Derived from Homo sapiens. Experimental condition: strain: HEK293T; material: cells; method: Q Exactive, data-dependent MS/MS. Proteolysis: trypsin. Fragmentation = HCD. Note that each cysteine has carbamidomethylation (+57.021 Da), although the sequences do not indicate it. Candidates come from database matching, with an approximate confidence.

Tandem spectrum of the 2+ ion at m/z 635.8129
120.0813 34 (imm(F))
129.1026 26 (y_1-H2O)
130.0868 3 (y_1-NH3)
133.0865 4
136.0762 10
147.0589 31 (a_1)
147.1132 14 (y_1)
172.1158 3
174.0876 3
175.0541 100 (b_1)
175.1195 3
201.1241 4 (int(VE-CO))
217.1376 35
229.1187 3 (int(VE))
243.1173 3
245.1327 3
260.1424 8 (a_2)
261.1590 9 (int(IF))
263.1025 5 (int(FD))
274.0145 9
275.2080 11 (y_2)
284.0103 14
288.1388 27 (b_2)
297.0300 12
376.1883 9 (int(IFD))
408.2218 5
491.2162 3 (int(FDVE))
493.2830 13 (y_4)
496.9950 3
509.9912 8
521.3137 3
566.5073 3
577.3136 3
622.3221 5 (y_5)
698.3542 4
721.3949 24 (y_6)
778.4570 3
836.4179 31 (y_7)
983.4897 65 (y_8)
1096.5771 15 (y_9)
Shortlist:
#1 [Carbamyl]-MIFDVESMKK, probability 0.99
Modified residues: carbamylation on the N-terminus
Elemental formula: C55H91N13O17S2
Monoisotopic mass: 1269.6097 Da
Matched intensity: 77%
Bond coverage: 8 of 9
From protein: Poly [ADP-ribose] polymerase 1 (PARP1, P09874)
Location: 675-684